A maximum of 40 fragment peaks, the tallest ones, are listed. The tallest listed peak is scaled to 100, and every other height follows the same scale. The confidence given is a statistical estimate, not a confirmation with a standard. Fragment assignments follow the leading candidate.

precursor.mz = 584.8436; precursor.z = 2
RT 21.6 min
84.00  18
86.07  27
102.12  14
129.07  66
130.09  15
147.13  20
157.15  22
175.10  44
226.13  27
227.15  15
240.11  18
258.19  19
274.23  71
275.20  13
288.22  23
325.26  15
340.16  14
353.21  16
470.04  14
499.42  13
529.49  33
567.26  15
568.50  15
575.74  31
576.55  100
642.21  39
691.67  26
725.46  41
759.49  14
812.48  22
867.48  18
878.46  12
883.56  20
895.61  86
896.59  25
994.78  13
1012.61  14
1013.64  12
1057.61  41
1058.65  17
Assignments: y1 175.10; y2 274.23; y7 759.49; y10 1012.61; b9 895.61; b10 994.78; y1-H2O 157.15; b9-NH3 878.46; a1 129.07; parent-H2O++ 575.74; b9 isotope 896.59
Assignment: RGPVVTVGEVR - high
Molecular formula: C50H89N17O15; Calculated mass: 1167.6724 Da; Mass error: +0.2 ppm; Share of listed intensity explained: 37%; Cleavages seen: 4 of 10; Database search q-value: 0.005; From protein: Uncharacterized protein (TGME49_246950, A0A125YMK0); Protein positions: 240-250; Order taken from the database: G2-V4, V5-E9

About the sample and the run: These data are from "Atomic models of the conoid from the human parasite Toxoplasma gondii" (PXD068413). Organism: Toxoplasma gondii. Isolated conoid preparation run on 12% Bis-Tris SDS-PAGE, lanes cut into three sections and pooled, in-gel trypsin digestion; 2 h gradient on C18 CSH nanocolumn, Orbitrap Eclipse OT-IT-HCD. For digestion, trypsin was used. Analysis was carried out on Orbitrap Eclipse. Expect fragment mass errors of up to 0.5 m/z.